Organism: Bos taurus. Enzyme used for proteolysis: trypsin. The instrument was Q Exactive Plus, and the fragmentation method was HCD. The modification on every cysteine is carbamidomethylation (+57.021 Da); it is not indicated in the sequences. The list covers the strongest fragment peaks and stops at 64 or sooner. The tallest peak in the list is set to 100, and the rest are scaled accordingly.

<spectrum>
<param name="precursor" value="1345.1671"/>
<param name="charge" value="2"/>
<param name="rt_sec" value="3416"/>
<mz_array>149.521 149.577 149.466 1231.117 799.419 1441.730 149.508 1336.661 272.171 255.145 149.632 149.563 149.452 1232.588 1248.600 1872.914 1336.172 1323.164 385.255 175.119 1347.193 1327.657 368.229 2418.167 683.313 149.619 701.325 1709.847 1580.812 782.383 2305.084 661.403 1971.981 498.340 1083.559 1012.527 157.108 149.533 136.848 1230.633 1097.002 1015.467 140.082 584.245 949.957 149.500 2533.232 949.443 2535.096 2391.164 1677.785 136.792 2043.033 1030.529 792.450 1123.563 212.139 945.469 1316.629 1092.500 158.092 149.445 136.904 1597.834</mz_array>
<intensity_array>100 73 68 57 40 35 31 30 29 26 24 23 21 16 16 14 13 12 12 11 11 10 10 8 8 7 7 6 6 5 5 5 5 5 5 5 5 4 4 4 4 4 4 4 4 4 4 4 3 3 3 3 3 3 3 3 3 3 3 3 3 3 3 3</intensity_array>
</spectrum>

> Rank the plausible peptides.
VEGGTWAVYERPNFAGYMYILPR
Reliability: very strong, 99%

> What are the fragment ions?
1231.117 (y21^2); 799.419 (y13^2); 1441.730 (y12); 1336.661 (precursor-17^2); 272.171 (y2); 255.145 (y2-17); 1248.600 (b11); 1872.914 (y15-17); 1336.172 (precursor-18^2); 385.255 (y3); 175.119 (y1); 1327.657 (b12-18); 368.229 (y3-17); 2418.167 (b21); 683.313 (b7-18); 701.325 (b7); 1709.847 (y14-17); 1580.812 (y13-17); 782.383 (b8-18); 2305.084 (b20); 661.403 (y5); 1971.981 (y16-17); 498.340 (y4); 1083.559 (y9); 1012.527 (y8); 157.108 (y1-18); 1230.633 (y10); 949.443 (b17^2); 1677.785 (b15); 2043.033 (y17-17); 1030.529 (y17^2); 792.450 (y6); 1123.563 (y18^2); 945.469 (y15^2); 1092.500 (b10); 158.092 (y1-17); 1597.834 (y13)

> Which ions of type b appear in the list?
b7, b10, b11, b15, b17, b20 and b21.